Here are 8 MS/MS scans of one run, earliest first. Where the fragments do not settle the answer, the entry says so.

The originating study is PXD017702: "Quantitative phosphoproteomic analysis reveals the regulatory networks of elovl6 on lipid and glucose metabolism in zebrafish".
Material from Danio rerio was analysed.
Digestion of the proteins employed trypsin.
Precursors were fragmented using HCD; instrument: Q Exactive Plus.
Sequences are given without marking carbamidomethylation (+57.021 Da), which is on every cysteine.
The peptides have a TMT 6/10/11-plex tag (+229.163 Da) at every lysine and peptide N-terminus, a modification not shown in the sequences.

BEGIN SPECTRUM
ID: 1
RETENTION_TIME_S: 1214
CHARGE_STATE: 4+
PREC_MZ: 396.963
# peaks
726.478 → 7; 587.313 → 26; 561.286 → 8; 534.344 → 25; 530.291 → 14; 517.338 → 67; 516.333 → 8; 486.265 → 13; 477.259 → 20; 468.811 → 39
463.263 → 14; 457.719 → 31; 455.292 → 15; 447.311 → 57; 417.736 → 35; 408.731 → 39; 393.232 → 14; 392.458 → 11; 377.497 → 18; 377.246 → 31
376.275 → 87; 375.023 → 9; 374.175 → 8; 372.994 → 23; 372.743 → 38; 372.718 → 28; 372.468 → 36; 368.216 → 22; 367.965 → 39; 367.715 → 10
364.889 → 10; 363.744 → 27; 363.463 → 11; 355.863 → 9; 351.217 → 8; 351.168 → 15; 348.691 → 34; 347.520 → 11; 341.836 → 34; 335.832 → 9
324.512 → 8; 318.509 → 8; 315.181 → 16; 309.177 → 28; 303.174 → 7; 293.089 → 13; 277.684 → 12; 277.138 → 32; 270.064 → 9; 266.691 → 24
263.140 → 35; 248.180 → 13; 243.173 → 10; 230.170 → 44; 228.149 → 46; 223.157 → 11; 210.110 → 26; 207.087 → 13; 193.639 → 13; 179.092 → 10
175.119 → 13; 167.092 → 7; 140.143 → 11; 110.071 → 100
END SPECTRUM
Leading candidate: VRS[Phospho]FDHSAK
ID confidence: near certain, 99%
Not ruled out: nothing close
PTMs: phosphorylation on S3
Explained intensity: 36%
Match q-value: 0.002
What each peak is: {"110.071": "H immonium", "230.170": "cleaved tag", "243.173": "b2^2", "277.684": "b3-H3PO4^2", "351.168": "b6^3", "351.217": "b4-H3PO4^2", "372.468": "precursor-H3PO4^4", "372.718": "precursor-H3PO4^4 iso1", "376.275": "y1", "392.458": "precursor-H2O^4", "408.731": "b5-H3PO4^2", "447.311": "y2", "457.719": "b5^2", "477.259": "b6-H3PO4^2", "516.333": "y3-H2O", "534.344": "y3"}

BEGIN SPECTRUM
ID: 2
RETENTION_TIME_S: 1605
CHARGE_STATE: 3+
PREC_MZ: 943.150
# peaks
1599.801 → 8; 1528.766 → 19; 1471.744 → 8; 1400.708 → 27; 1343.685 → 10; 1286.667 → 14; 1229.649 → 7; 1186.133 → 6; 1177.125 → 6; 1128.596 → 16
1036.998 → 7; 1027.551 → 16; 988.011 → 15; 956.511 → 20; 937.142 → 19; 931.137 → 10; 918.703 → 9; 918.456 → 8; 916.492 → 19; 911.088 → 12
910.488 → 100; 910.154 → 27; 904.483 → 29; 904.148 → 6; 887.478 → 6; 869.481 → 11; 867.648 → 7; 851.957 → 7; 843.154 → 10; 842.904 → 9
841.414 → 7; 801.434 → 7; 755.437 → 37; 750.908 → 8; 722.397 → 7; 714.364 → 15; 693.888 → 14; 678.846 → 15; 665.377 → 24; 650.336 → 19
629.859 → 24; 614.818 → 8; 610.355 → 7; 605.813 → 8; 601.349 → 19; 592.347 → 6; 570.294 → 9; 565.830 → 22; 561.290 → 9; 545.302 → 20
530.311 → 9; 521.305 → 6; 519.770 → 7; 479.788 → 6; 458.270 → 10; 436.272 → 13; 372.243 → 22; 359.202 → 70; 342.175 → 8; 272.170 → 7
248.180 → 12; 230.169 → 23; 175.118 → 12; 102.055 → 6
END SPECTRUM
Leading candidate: S[Phospho]KSQSTAAGAGGGTTASNPISVPSR
ID confidence: very likely, 85%
Not ruled out: SKS[Phospho]QSTAAGAGGGTTASNPISVPSR (long shot, 15%)
Too few site-determining ions to place the modification firmly.
PTMs: phosphorylation on S1
Explained intensity: 79%
What each peak is for the first candidate: {"175.118": "y1", "230.169": "cleaved tag", "342.175": "y3-NH3", "359.202": "y3", "372.243": "b3-H3PO4^2", "436.272": "b4-H3PO4^2", "458.270": "y4", "479.788": "b5-H3PO4^2", "519.770": "b5-H2O^2", "530.311": "b6-H3PO4^2", "545.302": "y5", "565.830": "b7-H3PO4^2", "570.294": "b6-H2O^2", "601.349": "b8-H3PO4^2", "605.813": "b7-H2O^2", "614.818": "b7^2", "629.859": "b9-H3PO4^2", "650.336": "b8^2", "665.377": "b10-H3PO4^2", "678.846": "b9^2", "693.888": "b11-H3PO4^2", "714.364": "b10^2", "722.397": "b12-H3PO4^2", "750.908": "b13-H3PO4^2", "755.437": "y7", "801.434": "b14-H3PO4^2", "841.414": "b14-H2O^2", "851.957": "b15-H3PO4^2", "869.481": "y8", "887.478": "b16-H3PO4^2", "910.488": "precursor-H3PO4^3", "937.142": "precursor-H2O^3", "956.511": "y9", "988.011": "b18-H3PO4^2", "1027.551": "y10", "1036.998": "b18^2", "1128.596": "y11", "1186.133": "b22-H3PO4^2", "1229.649": "y12", "1286.667": "y13", "1343.685": "y14", "1400.708": "y15", "1471.744": "y16", "1528.766": "y17", "1599.801": "y18"}

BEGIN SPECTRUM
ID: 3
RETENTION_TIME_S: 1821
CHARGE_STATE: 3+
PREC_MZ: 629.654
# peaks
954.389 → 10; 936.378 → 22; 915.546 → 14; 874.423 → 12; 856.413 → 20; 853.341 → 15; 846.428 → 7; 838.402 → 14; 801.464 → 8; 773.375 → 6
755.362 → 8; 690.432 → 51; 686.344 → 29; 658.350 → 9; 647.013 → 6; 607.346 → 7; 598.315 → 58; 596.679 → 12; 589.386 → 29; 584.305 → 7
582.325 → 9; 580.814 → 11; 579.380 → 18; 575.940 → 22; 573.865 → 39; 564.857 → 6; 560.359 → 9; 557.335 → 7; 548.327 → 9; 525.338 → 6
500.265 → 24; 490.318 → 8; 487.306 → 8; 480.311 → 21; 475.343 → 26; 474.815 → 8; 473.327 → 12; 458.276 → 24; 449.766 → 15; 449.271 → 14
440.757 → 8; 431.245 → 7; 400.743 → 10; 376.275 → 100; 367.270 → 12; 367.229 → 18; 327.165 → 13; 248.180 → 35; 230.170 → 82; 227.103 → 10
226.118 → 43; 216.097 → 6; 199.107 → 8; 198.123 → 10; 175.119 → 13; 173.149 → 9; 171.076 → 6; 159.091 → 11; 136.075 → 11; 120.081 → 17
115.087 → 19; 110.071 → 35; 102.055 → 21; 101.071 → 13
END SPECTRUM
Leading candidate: SNS[Phospho]WSTPQTNVK
ID confidence: very likely, 95%
Not ruled out: nothing close
PTMs: phosphorylation on S3
Explained intensity: 44%
What each peak is: {"101.071": "Q immonium", "159.091": "W immonium", "230.170": "cleaved tag", "327.165": "internal TPQ", "376.275": "y1", "400.743": "y5-H2O^2", "431.245": "b2", "449.271": "y6-H2O^2", "449.766": "y6-NH3^2", "458.276": "y6^2", "475.343": "y2", "500.265": "b3-H3PO4", "589.386": "y3", "686.344": "b4-H3PO4", "690.432": "y4", "773.375": "b5-H3PO4", "801.464": "y5-NH3", "853.341": "b5-H2O", "874.423": "b6-H3PO4", "915.546": "y6", "954.389": "b6-H2O"}

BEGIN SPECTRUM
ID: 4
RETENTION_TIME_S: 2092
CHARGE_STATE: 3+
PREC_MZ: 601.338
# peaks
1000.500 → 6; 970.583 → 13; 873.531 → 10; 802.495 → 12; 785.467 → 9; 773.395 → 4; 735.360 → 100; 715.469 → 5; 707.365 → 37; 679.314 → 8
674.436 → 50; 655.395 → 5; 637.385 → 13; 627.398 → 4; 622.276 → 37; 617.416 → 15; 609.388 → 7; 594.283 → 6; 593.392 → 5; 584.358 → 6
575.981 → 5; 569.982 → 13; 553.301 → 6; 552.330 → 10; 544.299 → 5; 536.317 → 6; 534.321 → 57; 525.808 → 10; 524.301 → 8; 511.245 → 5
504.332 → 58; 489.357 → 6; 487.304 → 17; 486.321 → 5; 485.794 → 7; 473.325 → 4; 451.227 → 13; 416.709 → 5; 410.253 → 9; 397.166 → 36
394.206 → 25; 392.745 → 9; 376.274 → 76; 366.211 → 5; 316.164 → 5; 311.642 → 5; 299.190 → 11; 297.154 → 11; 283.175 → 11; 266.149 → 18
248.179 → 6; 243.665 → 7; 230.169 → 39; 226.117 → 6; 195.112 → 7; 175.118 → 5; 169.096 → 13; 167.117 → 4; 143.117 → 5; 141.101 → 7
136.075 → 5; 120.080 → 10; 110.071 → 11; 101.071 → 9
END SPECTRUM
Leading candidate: S[Phospho]PQLPPAQGLQK
ID confidence: near certain, 99%
Not ruled out: nothing close
PTMs: phosphorylation on S1
Explained intensity: 78%
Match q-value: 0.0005
What each peak is: {"101.071": "Q immonium", "141.101": "internal PA-CO", "167.117": "internal PP-CO", "169.096": "internal PA", "195.112": "internal PP", "226.117": "internal PQ", "230.169": "cleaved tag", "266.149": "internal PPA", "297.154": "internal PAQ", "376.274": "y1", "394.206": "internal PPAQ", "397.166": "b1", "451.227": "internal PPAQG", "485.794": "y7^2", "486.321": "y2-H2O", "487.304": "y2-NH3", "504.332": "y2", "524.301": "b3-H3PO4", "525.808": "y8-NH3^2", "534.321": "y8^2", "594.283": "a3", "617.416": "y3", "622.276": "b3", "637.385": "b4-H3PO4", "674.436": "y4", "707.365": "a4", "735.360": "b4", "785.467": "y5-NH3", "802.495": "y5", "873.531": "y6", "970.583": "y7", "1000.500": "b7"}

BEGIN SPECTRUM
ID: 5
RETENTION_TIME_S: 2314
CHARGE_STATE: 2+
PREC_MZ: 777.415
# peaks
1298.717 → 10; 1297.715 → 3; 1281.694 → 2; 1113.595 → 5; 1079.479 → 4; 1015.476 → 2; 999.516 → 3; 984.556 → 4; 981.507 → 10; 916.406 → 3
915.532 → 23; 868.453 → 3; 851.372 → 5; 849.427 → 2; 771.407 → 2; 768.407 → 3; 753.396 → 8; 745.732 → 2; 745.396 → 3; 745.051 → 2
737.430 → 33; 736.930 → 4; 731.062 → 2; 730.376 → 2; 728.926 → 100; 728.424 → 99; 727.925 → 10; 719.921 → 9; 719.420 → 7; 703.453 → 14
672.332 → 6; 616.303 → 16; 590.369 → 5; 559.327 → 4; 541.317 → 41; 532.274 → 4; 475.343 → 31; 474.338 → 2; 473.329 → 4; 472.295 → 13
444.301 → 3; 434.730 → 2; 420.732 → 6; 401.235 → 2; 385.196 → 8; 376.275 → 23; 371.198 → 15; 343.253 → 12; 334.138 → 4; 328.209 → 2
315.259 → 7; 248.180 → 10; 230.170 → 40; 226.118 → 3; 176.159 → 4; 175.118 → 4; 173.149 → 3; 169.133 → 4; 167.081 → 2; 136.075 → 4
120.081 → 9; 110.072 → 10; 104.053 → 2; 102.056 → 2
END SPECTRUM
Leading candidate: LES[Phospho]PDLDVK
ID confidence: near certain, 99%
Not ruled out: nothing close
PTMs: phosphorylation on S3
Explained intensity: 66%
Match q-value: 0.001
What each peak is: {"102.056": "E immonium", "230.170": "cleaved tag", "315.259": "a1", "343.253": "b1", "376.275": "y1", "401.235": "y5-NH3^2", "444.301": "a2", "472.295": "b2", "475.343": "y2", "541.317": "b3-H3PO4", "590.369": "y3", "703.453": "y4", "728.424": "precursor-H3PO4^2", "728.926": "precursor-H3PO4^2 iso1", "753.396": "b5-H3PO4", "768.407": "precursor-H2O^2", "851.372": "b5", "915.532": "y6", "981.507": "b7-H3PO4", "984.556": "y7-H3PO4", "1079.479": "b7", "1113.595": "y8-H3PO4"}

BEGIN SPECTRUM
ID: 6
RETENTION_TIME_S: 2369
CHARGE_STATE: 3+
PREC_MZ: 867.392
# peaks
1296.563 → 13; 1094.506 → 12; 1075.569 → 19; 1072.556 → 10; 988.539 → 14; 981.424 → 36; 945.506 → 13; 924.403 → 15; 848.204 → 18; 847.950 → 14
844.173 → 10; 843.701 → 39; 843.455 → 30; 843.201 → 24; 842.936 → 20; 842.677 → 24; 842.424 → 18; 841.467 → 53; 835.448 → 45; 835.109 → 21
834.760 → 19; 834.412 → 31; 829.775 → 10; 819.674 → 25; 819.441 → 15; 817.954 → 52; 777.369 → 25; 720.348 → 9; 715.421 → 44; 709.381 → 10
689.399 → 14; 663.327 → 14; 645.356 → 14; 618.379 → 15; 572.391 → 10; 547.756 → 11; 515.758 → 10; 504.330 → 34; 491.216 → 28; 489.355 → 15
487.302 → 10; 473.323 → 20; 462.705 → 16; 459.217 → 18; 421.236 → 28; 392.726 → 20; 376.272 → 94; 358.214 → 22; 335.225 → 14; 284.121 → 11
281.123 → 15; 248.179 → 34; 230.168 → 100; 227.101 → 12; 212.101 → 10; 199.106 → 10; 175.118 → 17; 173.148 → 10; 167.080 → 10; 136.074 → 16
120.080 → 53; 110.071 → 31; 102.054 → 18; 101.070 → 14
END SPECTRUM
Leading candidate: MNTSGGM[Oxidation]GLSDMSFGS[Phospho]PNQK
ID confidence: near certain, 99%
Not ruled out: nothing close
PTMs: oxidation on M7 and phosphorylation on S16
Explained intensity: 43%
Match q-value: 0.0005
What each peak is: {"101.070": "Q immonium", "120.080": "F immonium", "230.168": "cleaved tag", "358.214": "y4^2", "376.272": "y1", "392.726": "y5-H3PO4^2", "421.236": "y6-H3PO4^2", "487.302": "y2-NH3", "504.330": "y2", "663.327": "b4", "715.421": "y4", "720.348": "b5", "777.369": "b6", "841.467": "y6-H3PO4", "924.403": "b7", "981.424": "b8", "988.539": "y7-H3PO4", "1075.569": "y8-H3PO4", "1094.506": "b9", "1296.563": "b11"}

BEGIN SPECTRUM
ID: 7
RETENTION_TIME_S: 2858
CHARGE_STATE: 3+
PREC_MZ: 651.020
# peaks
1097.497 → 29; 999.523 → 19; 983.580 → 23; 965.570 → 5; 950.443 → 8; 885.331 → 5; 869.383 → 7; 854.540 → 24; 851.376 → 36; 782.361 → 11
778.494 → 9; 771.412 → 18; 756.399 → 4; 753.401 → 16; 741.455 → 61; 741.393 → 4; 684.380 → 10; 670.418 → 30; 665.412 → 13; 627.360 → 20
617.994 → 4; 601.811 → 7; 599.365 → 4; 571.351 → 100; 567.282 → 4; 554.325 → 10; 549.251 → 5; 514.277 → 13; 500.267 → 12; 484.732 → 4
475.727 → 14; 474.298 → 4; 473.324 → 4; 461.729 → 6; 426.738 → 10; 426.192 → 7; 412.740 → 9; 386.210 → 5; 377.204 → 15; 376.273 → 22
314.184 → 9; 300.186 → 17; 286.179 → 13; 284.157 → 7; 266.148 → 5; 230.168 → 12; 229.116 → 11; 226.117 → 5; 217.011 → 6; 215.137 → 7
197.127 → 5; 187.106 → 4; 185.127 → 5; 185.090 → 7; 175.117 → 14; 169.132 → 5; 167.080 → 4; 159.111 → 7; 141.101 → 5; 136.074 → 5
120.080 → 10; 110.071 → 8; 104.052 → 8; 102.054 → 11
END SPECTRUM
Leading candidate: SQS[Phospho]IGSVEIAVPSVIR
ID confidence: toss-up, 55%
Not ruled out: S[Phospho]QSIGSVEIAVPSVIR (toss-up, 45%)
Too few site-determining ions to place the modification firmly.
What each peak is for the first candidate: {"102.054": "E immonium", "159.111": "internal SV-CO", "167.080": "internal PS-H2O", "169.132": "internal VP-CO", "175.117": "y1", "185.090": "internal PS", "185.127": "internal IA", "187.106": "internal SV", "197.127": "internal VP", "229.116": "internal VE", "230.168": "cleaved tag", "266.148": "internal VPS-H2O", "284.157": "internal VPS", "286.179": "y5^2", "300.186": "internal SVI", "474.298": "y4", "514.277": "b3-H3PO4", "554.325": "y5-NH3", "571.351": "y5", "627.360": "b4-H3PO4", "670.418": "y6", "684.380": "b5-H3PO4", "741.455": "y7", "771.412": "b6-H3PO4", "782.361": "b5", "851.376": "b6-H2O", "854.540": "y8", "869.383": "b6", "950.443": "b7-H2O", "965.570": "y9-H2O", "983.580": "y9", "999.523": "b8-H3PO4", "1097.497": "b8"}

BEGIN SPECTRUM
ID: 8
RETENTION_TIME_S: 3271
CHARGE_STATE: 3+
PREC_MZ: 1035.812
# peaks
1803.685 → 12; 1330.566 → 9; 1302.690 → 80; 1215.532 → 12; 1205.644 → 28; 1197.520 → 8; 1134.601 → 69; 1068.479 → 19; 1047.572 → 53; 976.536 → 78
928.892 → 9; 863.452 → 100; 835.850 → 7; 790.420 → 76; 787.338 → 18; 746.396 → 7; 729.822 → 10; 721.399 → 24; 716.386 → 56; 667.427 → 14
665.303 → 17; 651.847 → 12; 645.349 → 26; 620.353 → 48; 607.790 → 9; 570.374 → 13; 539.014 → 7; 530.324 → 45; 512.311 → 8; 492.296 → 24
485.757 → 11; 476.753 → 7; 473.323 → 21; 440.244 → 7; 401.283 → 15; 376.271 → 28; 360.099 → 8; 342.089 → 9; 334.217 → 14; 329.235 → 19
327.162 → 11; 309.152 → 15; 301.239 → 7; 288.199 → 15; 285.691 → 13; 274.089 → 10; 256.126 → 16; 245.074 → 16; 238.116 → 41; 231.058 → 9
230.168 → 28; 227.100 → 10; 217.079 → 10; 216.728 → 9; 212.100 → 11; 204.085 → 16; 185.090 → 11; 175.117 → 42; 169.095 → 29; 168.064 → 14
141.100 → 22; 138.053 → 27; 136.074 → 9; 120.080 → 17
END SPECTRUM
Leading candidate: VYQTS[Phospho]PTEDDEDNPASALFADELLR
ID confidence: near certain, 98%
Not ruled out: nothing close
PTMs: phosphorylation on S5
Explained intensity: 78%
What each peak is: {"120.080": "F immonium", "136.074": "Y immonium", "141.100": "internal PA-CO", "169.095": "internal PA", "175.117": "y1", "212.100": "internal NP", "217.079": "internal ED-CO", "230.168": "cleaved tag", "231.058": "internal DD", "238.116": "internal PAS-H2O", "245.074": "internal ED", "256.126": "internal PAS", "288.199": "y2", "301.239": "a1", "327.162": "internal PASA", "329.235": "b1", "342.089": "internal EDD-H2O", "360.099": "internal EDD", "401.283": "y3", "440.244": "internal PASAL", "492.296": "b2", "512.311": "y4-H2O", "530.324": "y4", "620.353": "b3", "645.349": "y5", "651.847": "y12^2", "716.386": "y6", "721.399": "b4", "790.420": "b5-H3PO4", "863.452": "y7", "976.536": "y8", "1047.572": "y9", "1068.479": "b7-H2O", "1134.601": "y10", "1197.520": "b8-H2O", "1205.644": "y11", "1215.532": "b8", "1302.690": "y12", "1330.566": "b9", "1803.685": "b13"}